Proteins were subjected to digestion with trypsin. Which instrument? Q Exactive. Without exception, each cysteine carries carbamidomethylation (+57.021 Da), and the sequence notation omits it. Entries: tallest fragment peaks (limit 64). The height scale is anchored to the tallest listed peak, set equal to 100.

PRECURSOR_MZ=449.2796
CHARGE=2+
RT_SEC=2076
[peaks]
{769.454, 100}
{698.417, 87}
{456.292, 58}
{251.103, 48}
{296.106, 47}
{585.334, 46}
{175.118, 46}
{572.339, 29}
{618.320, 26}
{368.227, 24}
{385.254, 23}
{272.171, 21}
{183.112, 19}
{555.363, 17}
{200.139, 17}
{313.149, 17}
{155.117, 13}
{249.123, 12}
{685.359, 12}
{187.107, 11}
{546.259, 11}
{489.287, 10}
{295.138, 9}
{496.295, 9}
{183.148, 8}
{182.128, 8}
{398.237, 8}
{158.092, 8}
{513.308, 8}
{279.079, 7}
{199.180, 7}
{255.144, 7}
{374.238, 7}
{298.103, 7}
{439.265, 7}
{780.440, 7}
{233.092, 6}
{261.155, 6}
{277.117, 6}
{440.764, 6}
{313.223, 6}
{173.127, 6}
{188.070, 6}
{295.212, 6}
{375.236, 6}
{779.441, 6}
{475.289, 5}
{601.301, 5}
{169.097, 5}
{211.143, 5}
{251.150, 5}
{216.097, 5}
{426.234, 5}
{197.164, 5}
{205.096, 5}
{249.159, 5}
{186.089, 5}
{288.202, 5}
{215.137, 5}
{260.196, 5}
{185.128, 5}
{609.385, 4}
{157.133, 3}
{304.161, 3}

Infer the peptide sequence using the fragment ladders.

The precursor appears at m/z 449.2796 with charge 2+; its neutral mass is 896.545 Da.

Beginning at water plus a proton (19.018), read the y ions from the C-terminus:
y1 175.118: +156.100 = R
y2 288.202: +113.084 = L/I
y3 385.254: +97.052 = P
y4 456.292: +71.038 = A
y5 585.334: +129.042 = E
y6 698.417: +113.083 = L/I
y7 769.454: +71.037 = A
The last y ion falls 128.10 short of MH+, which corresponds to K

b series read N-terminus first; origin at a proton (1.007):
b2 200.139: +199.132 = a gap that may be A + K (this step gives no order)
b3 313.223: +113.084 = L/I

Spectrum assigned to KAIEAPLR (calc. 896.544 Da). Note that the steps do not separate L from I.

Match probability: 0.99
Fragment assignments:
int AI-CO: 157.133
y1-NH3: 158.092
int AP: 169.097
y1: 175.118
b2-H2O: 182.128
b2-NH3: 183.112
int PL-CO: 183.148
int AI: 185.128
b2: 200.139
int PL: 211.143
y2: 288.202
b3-H2O: 295.212
b3: 313.223
y3-NH3: 368.227
y3: 385.254
y4-NH3: 439.265
precursor-NH3²⁺: 440.764
y4: 456.292
y5: 585.334
y6: 698.417
y7: 769.454